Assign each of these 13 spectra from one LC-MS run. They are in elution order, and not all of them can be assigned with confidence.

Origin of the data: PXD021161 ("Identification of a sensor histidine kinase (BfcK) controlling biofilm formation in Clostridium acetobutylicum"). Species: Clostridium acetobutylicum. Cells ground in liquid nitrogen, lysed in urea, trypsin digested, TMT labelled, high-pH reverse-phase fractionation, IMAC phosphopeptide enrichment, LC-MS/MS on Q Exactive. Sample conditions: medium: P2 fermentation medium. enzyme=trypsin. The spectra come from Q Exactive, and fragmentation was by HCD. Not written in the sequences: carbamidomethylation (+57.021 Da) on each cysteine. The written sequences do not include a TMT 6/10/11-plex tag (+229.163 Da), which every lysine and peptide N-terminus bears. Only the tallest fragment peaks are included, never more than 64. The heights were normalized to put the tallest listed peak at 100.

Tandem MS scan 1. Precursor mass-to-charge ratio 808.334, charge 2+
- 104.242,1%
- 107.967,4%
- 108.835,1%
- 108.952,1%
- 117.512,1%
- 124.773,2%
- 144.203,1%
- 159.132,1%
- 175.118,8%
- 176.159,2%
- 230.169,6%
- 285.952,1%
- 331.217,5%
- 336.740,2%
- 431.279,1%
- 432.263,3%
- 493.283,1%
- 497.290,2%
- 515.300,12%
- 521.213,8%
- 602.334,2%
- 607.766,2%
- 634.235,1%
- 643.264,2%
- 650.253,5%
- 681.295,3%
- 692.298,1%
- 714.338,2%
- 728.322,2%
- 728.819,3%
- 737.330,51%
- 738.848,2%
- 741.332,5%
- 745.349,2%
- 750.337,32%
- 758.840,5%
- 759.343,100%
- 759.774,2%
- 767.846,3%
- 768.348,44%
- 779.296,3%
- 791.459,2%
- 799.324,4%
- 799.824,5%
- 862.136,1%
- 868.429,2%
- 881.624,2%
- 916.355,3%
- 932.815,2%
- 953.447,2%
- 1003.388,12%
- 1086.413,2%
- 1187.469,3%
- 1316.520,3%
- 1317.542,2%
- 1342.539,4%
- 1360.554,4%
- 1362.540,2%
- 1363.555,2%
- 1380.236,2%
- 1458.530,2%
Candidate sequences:
- TTT[+79.9663]SHEEGCER: 95%
Source protein: Small subunit of NADPH-dependent glutamate synthase (gltB, Q97IG7) | Observed mass: 1614.653 Da
Assignments: y1+ (175.118), intact tag (230.169), b1+ (331.217), b2+ (432.263), b3-H3PO4+ (515.300), y4+ (521.213), b4-H3PO4+ (602.334), b9-H3PO4++ (607.766), y5+ (650.253), parent-H3PO4++ (759.343), y6+ (779.296), parent-H2O++ (799.324), parent-NH3++ (799.824), b6-H3PO4+ (868.429), y7+ (916.355), y8+ (1003.388), y9-H3PO4+ (1086.413), y10-H3PO4+ (1187.469)

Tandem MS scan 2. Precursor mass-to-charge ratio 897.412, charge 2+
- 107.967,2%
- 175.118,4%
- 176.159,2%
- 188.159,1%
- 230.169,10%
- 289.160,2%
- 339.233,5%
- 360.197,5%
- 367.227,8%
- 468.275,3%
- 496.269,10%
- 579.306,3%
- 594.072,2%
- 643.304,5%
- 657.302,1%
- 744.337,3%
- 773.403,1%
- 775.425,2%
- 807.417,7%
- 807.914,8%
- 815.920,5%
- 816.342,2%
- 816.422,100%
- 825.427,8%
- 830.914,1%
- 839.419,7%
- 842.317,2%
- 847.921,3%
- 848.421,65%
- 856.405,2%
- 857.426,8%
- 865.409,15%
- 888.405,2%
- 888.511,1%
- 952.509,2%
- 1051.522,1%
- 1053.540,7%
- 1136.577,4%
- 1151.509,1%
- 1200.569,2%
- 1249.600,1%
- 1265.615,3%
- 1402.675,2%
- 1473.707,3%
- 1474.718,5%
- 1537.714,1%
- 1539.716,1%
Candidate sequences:
- HEM[+15.9949]PVISNNS[+79.9663]ANR: 80%
- HEM[+15.9949]PVIS[+79.9663]NNSANR: 20%
Positional isomers that this scan does not fully resolve.
Source protein: Aspartate-semialdehyde dehydrogenase (asd, Q97N16) | Observed mass: 1792.809 Da
Assignments under the best match: y1+ (175.118), intact tag (230.169), y2+ (289.160), a1+ (339.233), y3+ (360.197), b1+ (367.227), a2+ (468.275), b2+ (496.269), b3-CH4SO+ (579.306), b3+ (643.304), y6-H3PO4+ (657.302), y7-H3PO4+ (744.337), b5-CH4SO+ (775.425), b5+ (839.419), y7+ (842.317), parent-H3PO4++ (848.421), y8-H3PO4+ (857.426), parent-CH4SO++ (865.409), parent-H2O++ (888.405), b6-CH4SO+ (888.511), b6+ (952.509), y10-H3PO4+ (1053.540), y10+ (1151.509), y11-H3PO4+ (1200.569)

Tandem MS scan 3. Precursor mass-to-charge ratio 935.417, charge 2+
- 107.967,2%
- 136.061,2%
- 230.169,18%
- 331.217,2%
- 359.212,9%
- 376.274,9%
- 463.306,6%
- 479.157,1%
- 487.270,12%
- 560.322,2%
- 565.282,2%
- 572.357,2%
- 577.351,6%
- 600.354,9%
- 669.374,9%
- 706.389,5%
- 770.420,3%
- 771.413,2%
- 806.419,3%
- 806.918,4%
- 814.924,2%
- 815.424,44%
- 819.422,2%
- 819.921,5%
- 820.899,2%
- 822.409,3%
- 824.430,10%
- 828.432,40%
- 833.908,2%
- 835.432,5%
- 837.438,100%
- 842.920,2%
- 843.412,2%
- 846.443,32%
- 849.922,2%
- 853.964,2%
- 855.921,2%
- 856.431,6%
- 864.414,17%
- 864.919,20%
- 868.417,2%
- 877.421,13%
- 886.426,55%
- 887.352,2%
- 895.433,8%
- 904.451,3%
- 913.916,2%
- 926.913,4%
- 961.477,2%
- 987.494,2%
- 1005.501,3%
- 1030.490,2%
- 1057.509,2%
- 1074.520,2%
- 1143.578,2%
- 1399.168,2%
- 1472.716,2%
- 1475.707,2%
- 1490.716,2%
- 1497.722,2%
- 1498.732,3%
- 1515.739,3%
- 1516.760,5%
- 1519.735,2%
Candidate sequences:
- EQLS[+79.9663]TS[+79.9663]EENSK: 95%
Source protein: Alpha-S2-casein (CSN1S2, P02663) | Observed mass: 1868.819 Da
Assignments: intact tag (230.169), a1+ (331.217), b1+ (359.212), y1+ (376.274), y2+ (463.306), b2+ (487.270), y3-NH3+ (560.322), a3+ (572.357), y3+ (577.351), b3+ (600.354), b4-H3PO4+ (669.374), y4+ (706.389), b5-H3PO4+ (770.420), y5+ (835.432), parent-H3PO4++ (886.426), y6-H3PO4+ (904.451), y7-H3PO4+ (1005.501)

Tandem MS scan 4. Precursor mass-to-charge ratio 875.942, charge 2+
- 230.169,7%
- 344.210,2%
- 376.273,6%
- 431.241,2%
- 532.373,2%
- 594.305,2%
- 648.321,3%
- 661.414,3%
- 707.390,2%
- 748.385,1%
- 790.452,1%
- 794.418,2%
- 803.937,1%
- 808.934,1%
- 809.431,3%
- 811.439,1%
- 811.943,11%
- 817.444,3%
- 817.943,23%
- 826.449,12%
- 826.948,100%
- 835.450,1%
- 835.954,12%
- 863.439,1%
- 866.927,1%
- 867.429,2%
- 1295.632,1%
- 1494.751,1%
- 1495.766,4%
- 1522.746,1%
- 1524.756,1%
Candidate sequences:
- NSYLSS[+79.9663]EERK: 95%
Source protein: Pantothenate synthetase (panC, Q97F38) | Observed mass: 1749.869 Da
Assignments: intact tag (230.169), b1+ (344.210), y1+ (376.273), b2+ (431.241), y2+ (532.373), b3+ (594.305), y3+ (661.414), b4+ (707.390), y4+ (790.452), b5+ (794.418), parent-H3PO4++ (826.948), b6-H3PO4+ (863.439), parent-H2O++ (866.927), parent-NH3++ (867.429)

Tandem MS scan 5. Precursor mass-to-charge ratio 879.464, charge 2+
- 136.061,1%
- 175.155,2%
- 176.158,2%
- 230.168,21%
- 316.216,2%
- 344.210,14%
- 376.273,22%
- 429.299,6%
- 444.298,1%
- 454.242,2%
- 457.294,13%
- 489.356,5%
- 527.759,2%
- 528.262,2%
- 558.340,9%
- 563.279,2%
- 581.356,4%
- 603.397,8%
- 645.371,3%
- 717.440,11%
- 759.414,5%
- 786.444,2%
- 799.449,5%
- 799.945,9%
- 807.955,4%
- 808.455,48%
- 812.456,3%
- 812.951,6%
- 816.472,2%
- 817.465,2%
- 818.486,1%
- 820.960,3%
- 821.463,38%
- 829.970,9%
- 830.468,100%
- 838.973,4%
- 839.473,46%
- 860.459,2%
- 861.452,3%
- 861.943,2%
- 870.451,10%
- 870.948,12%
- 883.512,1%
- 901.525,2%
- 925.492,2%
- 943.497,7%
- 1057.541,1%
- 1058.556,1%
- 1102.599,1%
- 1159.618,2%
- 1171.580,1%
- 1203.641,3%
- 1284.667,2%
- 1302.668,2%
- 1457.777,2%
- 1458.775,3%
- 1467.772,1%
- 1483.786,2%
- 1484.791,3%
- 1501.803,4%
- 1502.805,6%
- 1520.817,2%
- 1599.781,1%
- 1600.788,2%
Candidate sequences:
- NITSNTT[+79.9663]NNIK: 50%
- NITSNT[+79.9663]TNNIK: 45%
Positional isomers that this scan does not fully resolve.
Source protein: Predicted membrane protein, containing FHA domain (CA_C0406, Q97LZ4) | Observed mass: 1756.913 Da
Assignments under the best match: intact tag (230.168), a1+ (316.216), b1+ (344.210), y1+ (376.273), a2+ (429.299), b2+ (457.294), y2+ (489.356), b3+ (558.340), y3+ (603.397), b4+ (645.371), y4+ (717.440), b5+ (759.414), parent-H3PO4++ (830.468), b6+ (860.459), parent-H2O++ (870.451), parent-NH3++ (870.948), y6-H3PO4+ (901.525), b7-H3PO4+ (943.497), b8-H3PO4+ (1057.541), y8-H3PO4+ (1102.599), b9-H3PO4+ (1171.580), y9-H3PO4+ (1203.641), b10-H3PO4+ (1284.667)

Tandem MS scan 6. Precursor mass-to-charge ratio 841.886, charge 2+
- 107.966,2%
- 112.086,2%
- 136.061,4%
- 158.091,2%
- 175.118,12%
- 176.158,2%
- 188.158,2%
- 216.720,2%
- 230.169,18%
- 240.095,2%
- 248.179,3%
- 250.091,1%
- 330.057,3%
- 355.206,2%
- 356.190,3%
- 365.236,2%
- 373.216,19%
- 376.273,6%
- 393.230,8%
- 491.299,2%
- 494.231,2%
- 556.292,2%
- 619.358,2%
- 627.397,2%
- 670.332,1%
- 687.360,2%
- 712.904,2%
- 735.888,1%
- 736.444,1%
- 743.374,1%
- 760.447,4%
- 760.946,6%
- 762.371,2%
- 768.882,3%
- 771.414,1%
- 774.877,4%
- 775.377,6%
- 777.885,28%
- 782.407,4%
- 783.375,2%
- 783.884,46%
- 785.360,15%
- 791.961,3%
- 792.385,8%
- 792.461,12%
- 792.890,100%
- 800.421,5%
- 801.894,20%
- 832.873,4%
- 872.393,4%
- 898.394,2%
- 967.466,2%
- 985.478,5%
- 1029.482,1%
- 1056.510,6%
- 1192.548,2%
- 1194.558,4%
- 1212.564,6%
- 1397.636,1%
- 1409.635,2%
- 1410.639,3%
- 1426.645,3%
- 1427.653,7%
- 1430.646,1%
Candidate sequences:
- YYNDSIASS[+79.9663]PTR: 90%
- YYNDSIAS[+79.9663]SPTR: 10%
Positional isomers that this scan does not fully resolve.
Source protein: UDP-N-acetylmuramoylalanine--D-glutamate ligase (murD, Q97EB9) | Observed mass: 1681.757 Da
Assignments under the best match: imm. R-NH3 (112.086), y1-NH3+ (158.091), y1+ (175.118), intact tag (230.169), y3-H2O+ (355.206), y3-NH3+ (356.190), a1+ (365.236), y3+ (373.216), b1+ (393.230), b2+ (556.292), b3+ (670.332), b4+ (785.360), parent-H3PO4++ (792.890), y8-H3PO4+ (800.421), parent-H2O++ (832.873), b5+ (872.393), y8+ (898.394), b6-H2O+ (967.466), b6+ (985.478), y10-H3PO4+ (1029.482), b7+ (1056.510), y11-H3PO4+ (1192.548), b9-H3PO4+ (1212.564)

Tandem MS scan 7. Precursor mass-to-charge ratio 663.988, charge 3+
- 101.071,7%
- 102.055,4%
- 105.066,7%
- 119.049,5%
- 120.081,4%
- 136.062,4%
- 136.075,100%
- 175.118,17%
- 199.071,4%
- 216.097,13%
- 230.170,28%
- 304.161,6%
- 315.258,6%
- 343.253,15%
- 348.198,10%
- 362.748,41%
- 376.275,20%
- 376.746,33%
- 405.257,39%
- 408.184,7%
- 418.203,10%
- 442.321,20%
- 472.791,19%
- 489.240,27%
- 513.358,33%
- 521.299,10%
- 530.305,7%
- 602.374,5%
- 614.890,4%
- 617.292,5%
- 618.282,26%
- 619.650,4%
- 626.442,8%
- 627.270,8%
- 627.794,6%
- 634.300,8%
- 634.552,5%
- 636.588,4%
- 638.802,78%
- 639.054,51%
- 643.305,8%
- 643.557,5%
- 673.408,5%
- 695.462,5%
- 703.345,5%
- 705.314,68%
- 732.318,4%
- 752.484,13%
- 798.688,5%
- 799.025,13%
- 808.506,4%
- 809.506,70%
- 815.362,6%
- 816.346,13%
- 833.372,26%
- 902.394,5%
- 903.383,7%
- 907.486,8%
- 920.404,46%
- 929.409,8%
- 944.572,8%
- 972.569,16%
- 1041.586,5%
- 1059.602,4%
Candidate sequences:
- IVALS[+79.9663]GGYSQSEANER: 99%
Source protein: Fructose-bisphosphate aldolase class 1 (fda, Q97TN4) | Observed mass: 1988.942 Da
Assignments: imm. Q (101.071), imm. E (102.055), imm. Y (136.075), y1+ (175.118), internal-SQ (216.097), intact tag (230.170), y2+ (304.161), a1+ (315.258), b1+ (343.253), y7-H2O++ (408.184), y3+ (418.203), b2+ (442.321), y4+ (489.240), b3+ (513.358), y5+ (618.282), b4+ (626.442), b5-H3PO4+ (695.462), y6+ (705.314), b6-H3PO4+ (752.484), b7-H3PO4+ (809.506), y7-H2O+ (815.362), y7-NH3+ (816.346), y7+ (833.372), y8-H2O+ (902.394), y8-NH3+ (903.383), b7+ (907.486), y8+ (920.404), b8-H3PO4+ (972.569), b9-H3PO4+ (1059.602)

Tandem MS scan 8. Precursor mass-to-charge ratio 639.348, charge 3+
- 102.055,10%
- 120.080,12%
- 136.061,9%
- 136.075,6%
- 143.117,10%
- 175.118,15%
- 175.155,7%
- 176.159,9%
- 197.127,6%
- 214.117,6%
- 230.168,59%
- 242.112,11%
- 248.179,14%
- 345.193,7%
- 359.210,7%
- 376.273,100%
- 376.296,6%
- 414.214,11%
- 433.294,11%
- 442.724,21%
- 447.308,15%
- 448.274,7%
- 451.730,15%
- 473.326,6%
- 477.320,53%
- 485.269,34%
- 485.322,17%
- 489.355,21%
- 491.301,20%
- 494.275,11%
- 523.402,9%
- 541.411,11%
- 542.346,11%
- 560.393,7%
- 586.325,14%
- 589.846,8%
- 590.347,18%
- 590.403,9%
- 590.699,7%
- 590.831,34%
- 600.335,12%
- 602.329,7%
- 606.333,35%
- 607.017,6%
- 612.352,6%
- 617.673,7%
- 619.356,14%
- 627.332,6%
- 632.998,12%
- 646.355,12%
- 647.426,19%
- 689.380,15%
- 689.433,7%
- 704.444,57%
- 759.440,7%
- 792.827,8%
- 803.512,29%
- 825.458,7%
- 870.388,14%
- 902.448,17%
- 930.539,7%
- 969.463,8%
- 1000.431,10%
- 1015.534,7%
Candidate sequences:
- GVVGM[+15.9949]S[+79.9663]SGIVGGITK: 50%
- GVVGM[+15.9949]SS[+79.9663]GIVGGITK: 45%
Positional isomers that this scan does not fully resolve.
Source protein: Uncharacterized protein from alkaline shock protein family, YQHY B.subtilis ortholog (CA_C2085, Q97HC7) | Observed mass: 1915.022 Da
Assignments under the best match: internal-VGG (214.117), intact tag (230.168), y1+ (376.273), y2+ (477.320), b3+ (485.322), b4+ (542.346), y3+ (590.403), y4+ (647.426), b5+ (689.380), y5+ (704.444), y6+ (803.512), b8-H3PO4+ (902.448), b8+ (1000.431), b9-H3PO4+ (1015.534)

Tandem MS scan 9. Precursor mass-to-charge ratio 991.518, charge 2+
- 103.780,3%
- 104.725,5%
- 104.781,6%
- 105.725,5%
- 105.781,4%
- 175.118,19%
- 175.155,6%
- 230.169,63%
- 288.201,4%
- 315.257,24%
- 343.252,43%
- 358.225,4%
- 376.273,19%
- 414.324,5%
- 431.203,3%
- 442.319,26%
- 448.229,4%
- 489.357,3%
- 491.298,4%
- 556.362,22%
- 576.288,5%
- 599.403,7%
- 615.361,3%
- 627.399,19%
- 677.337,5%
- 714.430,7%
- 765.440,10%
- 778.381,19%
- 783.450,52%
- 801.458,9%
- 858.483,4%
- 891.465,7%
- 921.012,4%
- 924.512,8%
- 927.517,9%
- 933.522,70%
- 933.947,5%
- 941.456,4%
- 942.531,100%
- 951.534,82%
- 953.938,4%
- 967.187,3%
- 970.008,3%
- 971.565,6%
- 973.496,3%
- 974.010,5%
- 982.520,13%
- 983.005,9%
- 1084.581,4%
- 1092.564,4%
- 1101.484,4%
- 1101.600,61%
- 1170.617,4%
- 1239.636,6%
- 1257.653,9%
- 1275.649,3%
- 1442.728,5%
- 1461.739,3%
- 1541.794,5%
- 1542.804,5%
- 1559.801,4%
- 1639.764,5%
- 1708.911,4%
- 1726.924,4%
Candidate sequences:
- IVNASS[+79.9663]PLITTQCIR: 99%
Source protein: Aspartate-semialdehyde dehydrogenase (asd, Q97N16) | Observed mass: 1981.021 Da
Assignments: y1+ (175.118), intact tag (230.169), y2+ (288.201), a1+ (315.257), b1+ (343.252), a2+ (414.324), y3-NH3+ (431.203), b2+ (442.319), y3+ (448.229), b3+ (556.362), y4+ (576.288), a4+ (599.403), b4+ (627.399), y5+ (677.337), b5+ (714.430), y6+ (778.381), b6-H3PO4+ (783.450), y7+ (891.465), parent-H3PO4++ (942.531), parent-NH3++ (983.005), y9-NH3+ (1084.581), y9+ (1101.600), y10-H3PO4+ (1170.617), y11-H3PO4+ (1257.653), y13-H3PO4+ (1442.728), y14-H3PO4+ (1541.794), y14-H3PO4+ M+1 (1542.804), y14+ (1639.764)

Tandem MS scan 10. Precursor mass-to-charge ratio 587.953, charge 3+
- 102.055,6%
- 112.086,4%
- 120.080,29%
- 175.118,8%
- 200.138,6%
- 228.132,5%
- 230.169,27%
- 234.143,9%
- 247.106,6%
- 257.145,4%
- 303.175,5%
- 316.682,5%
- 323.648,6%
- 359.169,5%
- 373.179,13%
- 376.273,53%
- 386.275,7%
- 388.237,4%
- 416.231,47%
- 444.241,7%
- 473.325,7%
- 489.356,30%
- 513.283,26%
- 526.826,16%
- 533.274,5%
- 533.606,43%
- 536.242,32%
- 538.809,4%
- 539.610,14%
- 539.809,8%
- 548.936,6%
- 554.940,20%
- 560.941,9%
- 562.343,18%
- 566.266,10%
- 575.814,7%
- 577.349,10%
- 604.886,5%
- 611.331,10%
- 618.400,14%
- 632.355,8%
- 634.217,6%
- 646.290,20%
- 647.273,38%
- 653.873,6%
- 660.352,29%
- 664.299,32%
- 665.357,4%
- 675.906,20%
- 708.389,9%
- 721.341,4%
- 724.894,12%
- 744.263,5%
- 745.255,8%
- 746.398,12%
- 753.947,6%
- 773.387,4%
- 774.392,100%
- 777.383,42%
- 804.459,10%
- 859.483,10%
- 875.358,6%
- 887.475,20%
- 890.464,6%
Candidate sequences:
- GEPFNIIQYES[+79.9663]R: 99%
Source protein: HAD phosphatase superfamily protein (CA_P0070, Q97TM8) | Observed mass: 1760.837 Da
Assignments: imm. E (102.055), imm. R-NH3 (112.086), imm. F (120.080), y1+ (175.118), internal-NI-CO (200.138), internal-NI (228.132), intact tag (230.169), internal-PFN (359.169), y3-H3PO4+ (373.179), a2+ (388.237), b2+ (416.231), b3+ (513.283), y4-H3PO4+ (536.242), a4+ (632.355), y4+ (634.217), b4+ (660.352), y5-H3PO4+ (664.299), y5-H2O+ (744.263), y5-NH3+ (745.255), a5+ (746.398), b5+ (774.392), y6-H3PO4+ (777.383), a6+ (859.483), y6+ (875.358), b6+ (887.475), y7-H3PO4+ (890.464)

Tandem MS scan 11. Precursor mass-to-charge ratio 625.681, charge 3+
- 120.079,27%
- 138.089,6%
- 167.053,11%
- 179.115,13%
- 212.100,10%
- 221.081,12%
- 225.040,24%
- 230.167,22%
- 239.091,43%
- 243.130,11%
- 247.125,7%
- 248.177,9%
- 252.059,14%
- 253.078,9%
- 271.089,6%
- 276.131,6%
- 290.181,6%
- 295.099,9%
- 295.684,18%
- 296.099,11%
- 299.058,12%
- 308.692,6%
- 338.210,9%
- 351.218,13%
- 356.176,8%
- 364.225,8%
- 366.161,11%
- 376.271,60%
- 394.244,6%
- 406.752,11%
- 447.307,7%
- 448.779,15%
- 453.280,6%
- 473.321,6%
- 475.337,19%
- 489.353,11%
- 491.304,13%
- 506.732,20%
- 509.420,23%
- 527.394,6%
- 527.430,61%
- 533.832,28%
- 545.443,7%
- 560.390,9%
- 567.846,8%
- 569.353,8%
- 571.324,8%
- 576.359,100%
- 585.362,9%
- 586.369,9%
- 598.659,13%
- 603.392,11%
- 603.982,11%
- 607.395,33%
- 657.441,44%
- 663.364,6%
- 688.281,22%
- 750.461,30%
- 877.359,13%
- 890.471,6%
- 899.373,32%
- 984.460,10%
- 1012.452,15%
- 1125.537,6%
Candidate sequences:
- TNY[+79.9663]PNLIFQVK: 99%
Source protein: SAM-dependent methyltransferase (CA_P0083, Q97TL7) | Observed mass: 1874.021 Da
Assignments: imm. F (120.079), intact tag (230.167), y1+ (376.271), y2+ (475.337), y3-NH3+ (586.369), y3+ (603.392), b3+ (688.281), y4+ (750.461), b5+ (899.373), a6+ (984.460), b6+ (1012.452), b7+ (1125.537)

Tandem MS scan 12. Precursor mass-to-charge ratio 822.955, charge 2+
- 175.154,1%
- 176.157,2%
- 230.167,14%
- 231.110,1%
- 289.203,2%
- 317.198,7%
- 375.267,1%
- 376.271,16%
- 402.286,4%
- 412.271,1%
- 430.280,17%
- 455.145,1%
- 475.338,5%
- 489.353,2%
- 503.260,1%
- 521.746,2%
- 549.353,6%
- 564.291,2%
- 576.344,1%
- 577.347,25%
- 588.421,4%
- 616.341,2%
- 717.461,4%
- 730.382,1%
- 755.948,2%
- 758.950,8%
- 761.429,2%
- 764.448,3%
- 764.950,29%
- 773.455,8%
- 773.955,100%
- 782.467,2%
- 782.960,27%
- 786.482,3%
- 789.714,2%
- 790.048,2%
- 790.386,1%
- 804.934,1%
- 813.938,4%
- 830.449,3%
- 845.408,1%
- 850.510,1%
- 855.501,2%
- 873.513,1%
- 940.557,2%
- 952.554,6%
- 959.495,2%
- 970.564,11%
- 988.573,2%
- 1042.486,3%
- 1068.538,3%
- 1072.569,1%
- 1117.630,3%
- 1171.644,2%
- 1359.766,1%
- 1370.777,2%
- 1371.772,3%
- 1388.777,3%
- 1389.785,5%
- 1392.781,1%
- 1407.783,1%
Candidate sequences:
- SLFPSS[+79.9663]ELVK: 98%
Source protein: Ornithine carbamoyltransferase (argF, Q97M82) | Observed mass: 1643.895 Da
Assignments: intact tag (230.167), a1+ (289.203), b1+ (317.198), y1+ (376.271), a2+ (402.286), b2-H2O+ (412.271), b2+ (430.280), y2+ (475.338), a3+ (549.353), b3+ (577.347), y3+ (588.421), y4+ (717.461), b5+ (761.429), parent-H3PO4++ (773.955), y5-H3PO4+ (786.482), parent-H2O++ (813.938), b6-H3PO4+ (830.449), y6-H3PO4+ (873.513), b7-H3PO4+ (959.495), y7-H3PO4+ (970.564), y7+ (1068.538), b8-H3PO4+ (1072.569), y8-H3PO4+ (1117.630), b9-H3PO4+ (1171.644)

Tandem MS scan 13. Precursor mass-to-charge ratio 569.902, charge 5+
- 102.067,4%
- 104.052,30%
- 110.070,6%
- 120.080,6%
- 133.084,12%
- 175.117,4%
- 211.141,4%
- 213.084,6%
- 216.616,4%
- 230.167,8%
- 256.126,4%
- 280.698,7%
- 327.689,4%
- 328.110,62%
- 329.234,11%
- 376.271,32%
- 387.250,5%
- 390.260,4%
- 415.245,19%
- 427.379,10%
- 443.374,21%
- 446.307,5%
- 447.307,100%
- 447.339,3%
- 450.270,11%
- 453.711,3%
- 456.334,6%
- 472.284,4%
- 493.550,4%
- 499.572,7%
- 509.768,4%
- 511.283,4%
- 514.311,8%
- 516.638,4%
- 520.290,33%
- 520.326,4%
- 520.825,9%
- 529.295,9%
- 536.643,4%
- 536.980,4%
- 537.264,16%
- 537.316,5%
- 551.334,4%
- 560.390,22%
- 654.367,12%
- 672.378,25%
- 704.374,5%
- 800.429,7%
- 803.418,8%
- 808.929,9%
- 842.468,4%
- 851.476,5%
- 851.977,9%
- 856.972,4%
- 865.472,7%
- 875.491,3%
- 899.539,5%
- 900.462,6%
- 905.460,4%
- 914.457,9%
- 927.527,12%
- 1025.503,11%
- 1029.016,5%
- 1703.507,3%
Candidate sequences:
- NAVGTMPLVLHGGT[+79.9663]GIPDDMIAK: 90%
Source protein: Fructose-bisphosphate aldolase (CA_C0827, Q97KT9) | Observed mass: 2844.474 Da
Assignments: imm. M (104.052), imm. H (110.070), internal-PL (211.141), internal-PD (213.084), intact tag (230.167), y3++ (280.698), internal-PDD (328.110), y1+ (376.271), a2+ (387.250), b2+ (415.245), y2+ (447.307), y7++ (509.768), b3+ (514.311), y3+ (560.390), b5-H2O+ (654.367), b5+ (672.378), b6+ (803.418), b15-H3PO4++ (808.929), b16-H3PO4++ (865.472), b7+ (900.462), b16-H2O++ (905.460), b16++ (914.457), b19-H3PO4++ (1029.016)